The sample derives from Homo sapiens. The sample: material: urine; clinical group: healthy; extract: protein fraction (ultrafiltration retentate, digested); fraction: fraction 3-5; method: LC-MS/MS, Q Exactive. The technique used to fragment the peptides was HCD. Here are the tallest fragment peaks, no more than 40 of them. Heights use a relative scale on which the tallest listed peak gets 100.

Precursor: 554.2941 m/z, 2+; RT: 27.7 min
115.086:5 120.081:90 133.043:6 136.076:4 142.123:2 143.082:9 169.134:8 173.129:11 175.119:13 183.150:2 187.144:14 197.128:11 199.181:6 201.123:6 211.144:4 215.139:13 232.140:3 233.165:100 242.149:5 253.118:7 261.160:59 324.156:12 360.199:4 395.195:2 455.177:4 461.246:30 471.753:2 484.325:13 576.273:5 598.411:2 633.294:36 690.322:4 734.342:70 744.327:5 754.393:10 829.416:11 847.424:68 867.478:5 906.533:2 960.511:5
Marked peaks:
mz,ion
120.081,imm(F)
175.119,y1
187.144,internal LT-CO
197.128,internal LT-H2O
215.139,internal LT
232.140,y2
233.165,a2
261.160,b2
360.199,y3
461.246,y4
471.753,y9-H2O(2+)
576.273,y5
633.294,y6
734.342,y7
829.416,y8-H2O
847.424,y8
960.511,y9
Peptide matches:
#1 FLLTGDTQGR, 99%
PTMs: none; Monoisotopic mass: 1106.5720 Da; Precursor error: +1.5 ppm; Matched intensity: 80%; Bond coverage: 9 of 9; Protein: Alpha-1B-glycoprotein (A1BG, P04217); Precursor neutral mass: 1106.574 Da; Residues the ladder does not order: none